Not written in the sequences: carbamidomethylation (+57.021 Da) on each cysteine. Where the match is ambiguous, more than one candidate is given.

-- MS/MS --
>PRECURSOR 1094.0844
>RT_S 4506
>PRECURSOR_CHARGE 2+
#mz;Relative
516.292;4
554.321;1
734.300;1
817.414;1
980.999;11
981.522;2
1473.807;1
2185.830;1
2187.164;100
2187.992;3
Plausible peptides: {"ILPETYGADLGINWKPFPR": "toss-up, 60%", "something else": "toss-up, 40%"}
Ions assigned: y4 = 516.292, b5 = 554.321, y14 2+ = 817.414, y17 2+ = 980.999, p = 2187.164

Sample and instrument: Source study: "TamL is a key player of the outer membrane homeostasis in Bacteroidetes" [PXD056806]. Material from Flavobacterium johnsoniae was analysed. The sample: medium: CYE medium. The proteins underwent trypsin digestion. Which instrument? timsTOF Pro.